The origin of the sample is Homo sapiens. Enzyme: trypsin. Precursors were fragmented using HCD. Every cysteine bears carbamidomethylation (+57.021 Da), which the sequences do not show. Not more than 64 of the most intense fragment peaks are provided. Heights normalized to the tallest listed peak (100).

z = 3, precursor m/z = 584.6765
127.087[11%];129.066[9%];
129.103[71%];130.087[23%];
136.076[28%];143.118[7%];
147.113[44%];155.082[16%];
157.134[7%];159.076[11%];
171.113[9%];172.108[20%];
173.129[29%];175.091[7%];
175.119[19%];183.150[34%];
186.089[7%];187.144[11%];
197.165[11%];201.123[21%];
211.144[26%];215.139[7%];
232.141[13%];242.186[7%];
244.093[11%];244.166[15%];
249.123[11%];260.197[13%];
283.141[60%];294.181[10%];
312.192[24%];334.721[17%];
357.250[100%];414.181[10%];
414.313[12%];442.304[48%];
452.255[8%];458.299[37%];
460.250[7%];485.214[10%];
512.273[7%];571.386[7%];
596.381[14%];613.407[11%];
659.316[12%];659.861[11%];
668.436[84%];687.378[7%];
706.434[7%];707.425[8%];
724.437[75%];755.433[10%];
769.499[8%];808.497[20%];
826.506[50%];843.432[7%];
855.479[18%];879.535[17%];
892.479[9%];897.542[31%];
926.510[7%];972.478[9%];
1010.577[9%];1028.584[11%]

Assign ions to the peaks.
y1 +K (147.113); y2 +L (260.197); y3 +P (357.250); y4 +T (458.299); y5 +I (571.386); y6 +P (668.436); y6^2 (334.721); y8 +GT (826.506); y9 +A (897.542); y10 +M (1028.584); b2 +KI (242.186); b4 +SL (442.304); b6 +PG (596.381); b7 +Q (724.437); b8 +M (855.479); b9 +A (926.510); y1-H2O (129.103); y1-NH3 (130.087); y8-H2O (808.497); y9-H2O (879.535); y10-H2O (1010.577); b3-NH3 (312.192); internal-PG-CO (127.087); internal-AG (129.066); internal-PG (155.082); internal-GT (159.076); internal-IS-CO (173.129); internal-LP-CO (183.150); internal-GQ (186.089); internal-IT-CO (187.144); internal-IS (201.123); internal-LP (211.144); internal-IT (215.139); internal-PGQ (283.141); internal-PGQM (414.181)

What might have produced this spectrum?
KISLPGQMAGTPITPLK (0.99)

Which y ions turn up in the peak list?
y1, y2, y3, y4, y5, y6, y8, y9 and y10.

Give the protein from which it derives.
Golgi reassembly-stacking protein 2 (GORASP2, Q9H8Y8), residues 212 to 228.

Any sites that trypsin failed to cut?
1 altogether: after K1.